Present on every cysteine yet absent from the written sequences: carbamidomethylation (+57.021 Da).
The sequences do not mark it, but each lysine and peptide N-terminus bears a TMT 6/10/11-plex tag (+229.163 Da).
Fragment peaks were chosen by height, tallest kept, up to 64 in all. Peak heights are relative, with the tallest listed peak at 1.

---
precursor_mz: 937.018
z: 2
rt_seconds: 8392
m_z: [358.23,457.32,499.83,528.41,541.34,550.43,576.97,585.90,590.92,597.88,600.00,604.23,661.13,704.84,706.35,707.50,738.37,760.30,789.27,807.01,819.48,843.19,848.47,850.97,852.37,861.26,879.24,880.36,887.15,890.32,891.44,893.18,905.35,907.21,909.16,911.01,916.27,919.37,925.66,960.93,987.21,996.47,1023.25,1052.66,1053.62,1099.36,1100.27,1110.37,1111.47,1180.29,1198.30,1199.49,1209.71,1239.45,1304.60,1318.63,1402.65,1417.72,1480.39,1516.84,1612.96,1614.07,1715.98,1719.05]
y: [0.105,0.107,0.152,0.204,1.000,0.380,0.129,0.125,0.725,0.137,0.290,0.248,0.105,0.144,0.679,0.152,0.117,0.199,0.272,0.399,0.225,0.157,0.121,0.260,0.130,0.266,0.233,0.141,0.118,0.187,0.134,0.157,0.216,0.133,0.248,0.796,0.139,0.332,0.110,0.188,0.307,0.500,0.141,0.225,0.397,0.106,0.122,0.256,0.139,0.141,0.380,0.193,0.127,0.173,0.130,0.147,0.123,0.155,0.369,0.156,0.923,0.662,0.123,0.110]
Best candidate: QVLCYELFQSK (0.90)
Modified residues: only the fixed ones
Elemental formula: C80[13C]8H139N17[15N]2O23S
Monoisotopic mass: 1872.0221 Da
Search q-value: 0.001
From protein: Serine/threonine-protein kinase MRCK alpha (CDC42BPA, Q5VT25)
Protein's organism: Homo sapiens
Measured neutral mass: 1872.021 Da
Peak identities:
- y(4), 738.37
- b(2), 457.32
- b(1), 358.23

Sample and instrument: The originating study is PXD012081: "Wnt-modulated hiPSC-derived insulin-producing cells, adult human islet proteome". Derived from Homo sapiens. Conditions of this sample: run type: fraction series; material: hiPSC-derived pancreatic endocrine cells and adult pancreatic islets (mixed in TMT pool); extract: basic pH reversed-phase peptide fraction. Protease: trypsin. Recorded with CID fragmentation (instrument: Orbitrap Fusion). The fragment scans are low resolution (about ±0.5 m/z).